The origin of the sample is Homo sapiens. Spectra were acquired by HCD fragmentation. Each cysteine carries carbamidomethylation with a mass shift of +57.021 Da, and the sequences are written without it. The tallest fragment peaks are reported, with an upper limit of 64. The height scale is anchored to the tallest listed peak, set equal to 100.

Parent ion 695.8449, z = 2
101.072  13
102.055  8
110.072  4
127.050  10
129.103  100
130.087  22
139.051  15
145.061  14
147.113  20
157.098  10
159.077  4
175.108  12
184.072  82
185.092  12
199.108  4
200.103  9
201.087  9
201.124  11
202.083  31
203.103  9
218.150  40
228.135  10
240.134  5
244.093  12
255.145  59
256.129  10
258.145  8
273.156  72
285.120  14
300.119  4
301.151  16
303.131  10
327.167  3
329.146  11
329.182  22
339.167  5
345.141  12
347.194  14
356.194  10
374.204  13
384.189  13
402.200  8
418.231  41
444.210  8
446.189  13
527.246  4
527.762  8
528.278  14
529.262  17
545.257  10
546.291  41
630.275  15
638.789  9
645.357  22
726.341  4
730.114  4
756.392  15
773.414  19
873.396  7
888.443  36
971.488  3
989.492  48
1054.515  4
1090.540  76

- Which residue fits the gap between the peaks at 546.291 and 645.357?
  Observed difference: 99.066. Matching residue: valine (V). Residue mass: 99.068.

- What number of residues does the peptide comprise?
  Number of residues: 14.

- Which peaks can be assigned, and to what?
  147.113 (y1); 218.150 (y2); 347.194 (y3); 418.231 (y4); 546.291 (y5); 645.357 (y6); 773.414 (y7); 888.443 (y8); 989.492 (y9); 1090.540 (y10); 145.061 (b2); 202.083 (b3); 301.151 (b4); 402.200 (b5); 129.103 (y1-H2O); 130.087 (y1-NH3); 201.124 (y2-NH3); 329.182 (y3-H2O); 528.278 (y5-H2O); 529.262 (y5-NH3); 756.392 (y7-NH3); 971.488 (y9-H2O); 127.050 (b2-H2O); 184.072 (b3-H2O); 384.189 (b5-H2O); 273.156 (a4); 374.204 (a5); 157.098 (GV internal); 175.108 (TT-CO internal); 185.092 (TT-H2O internal); 200.103 (QA internal); 201.087 (AE internal); 203.103 (TT internal); 228.135 (QV internal); 240.134 (GVT-H2O internal); 244.093 (DQ internal); 258.145 (GVT internal); 329.146 (QAE internal); 345.141 (TDQ internal); 356.194 (QVQ internal); 444.210 (TDQV internal); 446.189 (TTDQ internal); 101.072 (Imm-Q); 102.055 (Imm-E)

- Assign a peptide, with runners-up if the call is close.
  GSGVTTDQVQAEAK (almost certain, 99%)